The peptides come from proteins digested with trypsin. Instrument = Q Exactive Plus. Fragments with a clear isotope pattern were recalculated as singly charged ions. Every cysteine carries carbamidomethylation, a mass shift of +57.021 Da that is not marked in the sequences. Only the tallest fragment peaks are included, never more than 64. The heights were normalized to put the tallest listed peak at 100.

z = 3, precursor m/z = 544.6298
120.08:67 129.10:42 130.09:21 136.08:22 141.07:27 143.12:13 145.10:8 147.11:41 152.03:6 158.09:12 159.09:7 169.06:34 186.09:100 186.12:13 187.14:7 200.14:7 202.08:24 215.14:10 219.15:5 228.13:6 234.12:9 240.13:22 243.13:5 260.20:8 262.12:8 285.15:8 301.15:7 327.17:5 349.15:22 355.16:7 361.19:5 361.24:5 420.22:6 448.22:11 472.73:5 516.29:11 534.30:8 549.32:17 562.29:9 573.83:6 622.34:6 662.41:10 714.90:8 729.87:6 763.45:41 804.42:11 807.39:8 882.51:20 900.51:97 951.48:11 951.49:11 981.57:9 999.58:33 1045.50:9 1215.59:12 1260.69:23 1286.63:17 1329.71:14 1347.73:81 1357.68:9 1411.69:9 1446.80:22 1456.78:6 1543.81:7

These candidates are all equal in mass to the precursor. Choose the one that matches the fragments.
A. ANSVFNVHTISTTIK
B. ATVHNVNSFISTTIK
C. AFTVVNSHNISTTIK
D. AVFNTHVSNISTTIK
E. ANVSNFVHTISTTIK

Choice E (ANVSNFVHTISTTIK). Ion matches (b and y): 11 for A, 6 for B, 5 for C, 5 for D and 14 for E.

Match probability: 99%
Annotation: immonium F 120.08, y1-H2O 129.10, y1-NH3 130.09, y1 147.11, a2 158.09, b2-NH3 169.06, b2 186.09, internal TI-CO 187.14, internal SN 202.08, internal TI 215.14, internal NF-CO 234.12, y2 260.20, internal NF 262.12, b3 285.15, internal NVS 301.15, internal SNF 349.15, b4-NH3 355.16, internal NFV 361.19, y3 361.24, internal VSNF 448.22, y5 549.32, y10(2+) 573.83, y11-NH3(2+) 622.34, y6 662.41, y13-H2O(2+) 714.90, y7 763.45, y8-H2O 882.51, y8 900.51, y9-H2O 981.57, y9 999.58, y11 1260.69, y12-H2O 1329.71, y12 1347.73, y13 1446.80, y14-NH3 1543.81